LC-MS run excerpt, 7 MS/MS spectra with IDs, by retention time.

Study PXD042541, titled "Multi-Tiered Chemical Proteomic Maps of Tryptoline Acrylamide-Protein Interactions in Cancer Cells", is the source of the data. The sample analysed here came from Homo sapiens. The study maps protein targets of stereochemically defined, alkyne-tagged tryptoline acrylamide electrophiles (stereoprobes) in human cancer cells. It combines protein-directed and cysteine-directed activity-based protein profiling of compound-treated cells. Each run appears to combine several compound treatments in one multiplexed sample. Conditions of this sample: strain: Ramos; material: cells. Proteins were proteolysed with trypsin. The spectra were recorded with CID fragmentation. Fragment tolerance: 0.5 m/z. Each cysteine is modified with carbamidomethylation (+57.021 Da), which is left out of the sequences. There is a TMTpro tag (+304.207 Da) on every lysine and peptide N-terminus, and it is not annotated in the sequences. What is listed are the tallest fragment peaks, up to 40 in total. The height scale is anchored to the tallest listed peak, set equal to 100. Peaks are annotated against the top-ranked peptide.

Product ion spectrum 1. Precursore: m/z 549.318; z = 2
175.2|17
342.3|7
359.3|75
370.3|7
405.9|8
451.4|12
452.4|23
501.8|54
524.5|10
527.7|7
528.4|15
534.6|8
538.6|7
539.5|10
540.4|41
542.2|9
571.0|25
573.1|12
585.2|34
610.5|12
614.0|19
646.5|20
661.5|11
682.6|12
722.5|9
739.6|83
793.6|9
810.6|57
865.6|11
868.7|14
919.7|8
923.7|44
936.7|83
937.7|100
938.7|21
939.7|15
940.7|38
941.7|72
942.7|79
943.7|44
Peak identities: y1 +R = 175.2, y3 +AL = 359.3, y6 +SAE = 646.5, b1 +F = 452.4, b2 +S = 539.5, b3 +A = 610.5, b4 +E = 739.6, b5 +A = 810.6, b6 +L = 923.7, y3-NH3 = 342.3, precursor-H2O(2+) = 540.4
Suggested sequence: FSAEALR
Assignment confidence: very strong, 98%
Protein match: Beta-galactoside alpha-2,6-sialyltransferase 1 (ST6GAL1, P15907)

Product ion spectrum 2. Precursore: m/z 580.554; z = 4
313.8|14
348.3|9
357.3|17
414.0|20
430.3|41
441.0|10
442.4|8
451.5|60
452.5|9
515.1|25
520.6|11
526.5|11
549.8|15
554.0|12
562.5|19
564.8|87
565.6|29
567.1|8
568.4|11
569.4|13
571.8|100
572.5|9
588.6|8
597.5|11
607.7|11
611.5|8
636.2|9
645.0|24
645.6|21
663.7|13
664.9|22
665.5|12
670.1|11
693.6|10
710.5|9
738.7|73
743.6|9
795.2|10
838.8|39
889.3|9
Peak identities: y1 +K = 451.5, y3 +YE = 743.6, y4(2+) +H = 441.0, y6(2+) +FA = 549.8, y7(2+) +D = 607.7, y8(2+) +D = 664.9, y9(2+) +F = 738.7, y10(2+) +I = 795.2, y11(2+) +S = 838.8, y12(2+) +T = 889.3, b1 +H = 442.4, b7(2+) = 554.0, b8(2+) +D = 611.5, y1 iso1 = 452.5
Suggested sequence: HTTSIFDDFAHYEK
Assignment confidence: very strong, 99%

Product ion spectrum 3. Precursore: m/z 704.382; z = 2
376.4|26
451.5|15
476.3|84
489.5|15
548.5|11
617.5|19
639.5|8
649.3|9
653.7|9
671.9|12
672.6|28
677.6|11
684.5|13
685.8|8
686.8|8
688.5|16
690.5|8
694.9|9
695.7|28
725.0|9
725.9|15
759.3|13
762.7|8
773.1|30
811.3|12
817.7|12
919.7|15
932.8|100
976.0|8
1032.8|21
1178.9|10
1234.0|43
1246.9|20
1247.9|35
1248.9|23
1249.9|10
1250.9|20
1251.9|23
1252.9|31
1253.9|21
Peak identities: y3 +WDR = 476.3, y8 = 919.7, y9 +L = 1032.8, b1 +A = 376.4, b2 +L = 489.5, b4 +GA = 617.5, b6 +SL = 817.7, b7 +D = 932.8, b9 +WD = 1234.0, precursor-H2O(2+) = 695.7
Suggested sequence: ALGASLDWDR
Assignment confidence: very strong, 99%
Protein match: Valine--tRNA ligase, mitochondrial (VARS2, Q5ST30)

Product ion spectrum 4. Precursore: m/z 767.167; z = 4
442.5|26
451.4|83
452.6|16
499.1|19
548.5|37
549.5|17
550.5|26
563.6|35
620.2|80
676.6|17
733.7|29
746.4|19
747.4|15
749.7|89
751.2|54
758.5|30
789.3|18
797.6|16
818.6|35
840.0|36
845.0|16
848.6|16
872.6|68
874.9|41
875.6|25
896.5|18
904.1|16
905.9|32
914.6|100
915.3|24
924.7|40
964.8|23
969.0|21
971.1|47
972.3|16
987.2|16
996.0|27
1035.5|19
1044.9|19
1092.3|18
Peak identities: y1 +K = 451.4, y2(2+) +K = 442.5, y3(2+) +L = 499.1, y5(2+) +LE = 620.2, y6(2+) +I = 676.6, y7(2+) +N = 733.7, y8(2+) +Q = 797.6, y10(2+) +DT = 905.9, y11(2+) +Y = 987.2, y12(2+) +D = 1044.9, y16(3+) = 845.0, b5 = 818.6, b13(2+) = 914.6, b14(2+) +L = 971.1, b16(2+) +EL = 1092.3, b15(2+) or y12-H2O(2+) = 1035.5, y1 iso1 = 452.6
Suggested sequence: DNGNLCDYDTQNILELKK
Assignment confidence: very strong, 99%
Protein match: Shugoshin 2 (SGO2, Q562F6)

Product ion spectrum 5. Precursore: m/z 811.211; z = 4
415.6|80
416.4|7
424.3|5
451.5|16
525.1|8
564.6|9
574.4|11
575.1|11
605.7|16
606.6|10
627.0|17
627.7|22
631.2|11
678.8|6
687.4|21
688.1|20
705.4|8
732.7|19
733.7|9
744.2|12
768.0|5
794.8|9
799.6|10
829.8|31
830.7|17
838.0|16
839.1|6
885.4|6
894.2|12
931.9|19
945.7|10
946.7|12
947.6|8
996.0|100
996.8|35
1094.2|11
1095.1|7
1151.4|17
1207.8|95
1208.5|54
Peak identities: y1 +K = 451.5, y2 +L = 564.6, y4 +PA = 732.7, y5 +P = 829.8, y5(2+) = 415.6, y9(2+) = 627.0, y10(2+) +R = 705.4, b7(2+) = 525.1, b9(2+) +VL = 631.2, y4 iso1 = 733.7, y5 iso1 = 830.7
Suggested sequence: GSEIEDLVLLDEESRPVNLPPALK
Assignment confidence: strong, 90%
Protein match: CDKN2A-interacting protein (CDKN2AIP, Q9NXV6)

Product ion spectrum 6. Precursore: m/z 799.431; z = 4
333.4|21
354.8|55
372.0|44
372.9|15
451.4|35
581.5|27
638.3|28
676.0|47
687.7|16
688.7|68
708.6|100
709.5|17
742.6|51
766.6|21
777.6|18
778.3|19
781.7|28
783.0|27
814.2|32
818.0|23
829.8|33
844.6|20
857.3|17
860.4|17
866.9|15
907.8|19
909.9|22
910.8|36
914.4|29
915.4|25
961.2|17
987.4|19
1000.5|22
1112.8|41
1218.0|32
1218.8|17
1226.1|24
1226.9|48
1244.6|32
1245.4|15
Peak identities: y1 +K = 451.4, y3 +PC = 708.6, y3(2+) = 354.8, y9(2+) = 676.0, y14(2+) = 910.8, y15(2+) +T = 961.2, b7(2+) = 581.5, b13(2+) = 866.9, b16(2+) +LPG = 1000.5, b20(2+) = 1244.6, b12-H2O(2+) = 814.2, y3 iso1 = 709.5
Suggested sequence: EVPECLEITPTASLPGDFLIPCK
Assignment confidence: strong, 90%
Protein match: SCL-interrupting locus protein (STIL, Q15468)

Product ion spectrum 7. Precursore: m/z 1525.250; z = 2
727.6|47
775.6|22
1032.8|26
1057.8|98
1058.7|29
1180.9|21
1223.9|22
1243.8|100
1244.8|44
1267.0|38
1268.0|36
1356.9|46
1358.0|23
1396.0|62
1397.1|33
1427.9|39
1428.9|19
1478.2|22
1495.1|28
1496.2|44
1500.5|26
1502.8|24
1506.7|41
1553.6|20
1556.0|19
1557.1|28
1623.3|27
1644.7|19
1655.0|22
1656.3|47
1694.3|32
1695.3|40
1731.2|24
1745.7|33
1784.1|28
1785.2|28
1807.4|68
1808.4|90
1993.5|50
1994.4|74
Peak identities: y6 = 775.6, y8 +QE = 1032.8, y10 +SF = 1267.0, y11 +E = 1396.0, y12 +V = 1495.1, y13 +Q = 1623.3, y14 +A = 1694.3, y15 +L = 1807.4, y17 +AD = 1993.5, b3 +FCD = 727.6, b6 +SQD = 1057.8, b8 +AD = 1243.8, b9 +L = 1356.9, b10 +A = 1427.9, b11 +Q = 1556.0, b12 +V = 1655.0, b13 +E = 1784.1, b6 iso1 = 1058.7, b8 iso1 = 1244.8, y10 iso1 = 1268.0, b9 iso1 = 1358.0, y11 iso1 = 1397.1, b10 iso1 = 1428.9, y14 iso1 = 1695.3, b13 iso1 = 1785.2, y15 iso1 = 1808.4, y17 iso1 = 1994.4
Suggested sequence: FCDSQDADLAQVESFQELNFLLR
Assignment confidence: strong, 90%
Protein match: C-type lectin domain family 2 member D (CLEC2D, Q9UHP7)